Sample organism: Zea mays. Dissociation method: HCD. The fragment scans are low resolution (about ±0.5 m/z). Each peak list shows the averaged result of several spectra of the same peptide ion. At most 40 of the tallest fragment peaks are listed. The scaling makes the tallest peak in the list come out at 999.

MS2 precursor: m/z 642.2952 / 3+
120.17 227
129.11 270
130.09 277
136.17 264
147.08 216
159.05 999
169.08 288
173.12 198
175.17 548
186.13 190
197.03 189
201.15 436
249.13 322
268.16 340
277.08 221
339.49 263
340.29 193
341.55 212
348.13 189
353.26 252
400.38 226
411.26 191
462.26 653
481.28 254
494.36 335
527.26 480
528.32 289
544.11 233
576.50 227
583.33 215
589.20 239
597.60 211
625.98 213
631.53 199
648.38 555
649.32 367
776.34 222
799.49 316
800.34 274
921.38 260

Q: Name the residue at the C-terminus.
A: Arginine, i.e. R.

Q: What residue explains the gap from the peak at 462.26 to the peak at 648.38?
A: Delta = 186.12; match: tryptophan (W) (residue mass 186.08).

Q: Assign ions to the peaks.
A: 175.17: y1 | 462.26: y4 | 648.38: y5 | 921.38: y7 | 277.08: b2 | 348.13: b3 | 776.34: b7 | 249.13: a2 | 120.17: immonium F | 159.05: immonium W

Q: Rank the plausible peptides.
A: FEAEVAEVESWWGTER
How sure: very strong
Other possibilities: none in contention

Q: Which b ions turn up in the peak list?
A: b2, b3 and b7.

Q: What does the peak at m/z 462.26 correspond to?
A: m/z 462.26: y4, the last 4 residues (GTER), charge 1+.

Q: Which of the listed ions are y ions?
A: y1, y4, y5 and y7.

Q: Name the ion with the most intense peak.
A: m/z 159.05 is identified as immonium W, representing the immonium ion of tryptophan.